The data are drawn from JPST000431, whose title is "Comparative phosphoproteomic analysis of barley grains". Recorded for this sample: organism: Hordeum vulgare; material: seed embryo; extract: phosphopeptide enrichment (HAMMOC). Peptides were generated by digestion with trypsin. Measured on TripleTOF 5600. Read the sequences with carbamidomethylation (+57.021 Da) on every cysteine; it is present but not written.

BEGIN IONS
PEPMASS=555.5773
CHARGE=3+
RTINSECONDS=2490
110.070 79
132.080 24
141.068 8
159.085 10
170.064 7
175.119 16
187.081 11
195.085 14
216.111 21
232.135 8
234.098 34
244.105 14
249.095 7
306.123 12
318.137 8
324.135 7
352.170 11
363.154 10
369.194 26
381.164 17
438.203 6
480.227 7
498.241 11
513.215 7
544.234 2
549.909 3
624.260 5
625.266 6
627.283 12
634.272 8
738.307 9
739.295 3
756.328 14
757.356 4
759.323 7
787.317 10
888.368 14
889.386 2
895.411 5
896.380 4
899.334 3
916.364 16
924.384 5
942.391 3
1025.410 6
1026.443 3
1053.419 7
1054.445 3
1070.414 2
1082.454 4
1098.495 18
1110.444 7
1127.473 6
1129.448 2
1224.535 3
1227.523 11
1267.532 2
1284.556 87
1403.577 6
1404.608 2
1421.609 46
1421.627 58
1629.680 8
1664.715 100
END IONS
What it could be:
1. GWHGEGEREEEHGR: 0.99
Modifications: none; Mass error: +0.8 ppm; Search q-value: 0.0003; Order taken from the database: G1-W2, E7-R8, H12-G13
Fragment annotation: y1 = 175.119, y3 = 369.194, y4 = 498.241, y5 = 627.283, y6 = 756.328, y9 = 1098.495, y10 = 1227.523, y11 = 1284.556, y12 = 1421.609, b2 = 244.105, b3 = 381.164, b6 = 624.260, y3-NH3 = 352.170, y4-H2O = 480.227, y6-H2O = 738.307, y6-NH3 = 739.295, y7-NH3 = 895.411, y11-NH3 = 1267.532, y11-NH3²⁺ = 634.272, y12-H2O = 1403.577, y12-NH3 = 1404.608, b3-H2O = 363.154, a2 = 216.111, precursor-NH3³⁺ = 549.909, precursor = 1664.715, internal-EREE = 544.234, imm H = 110.070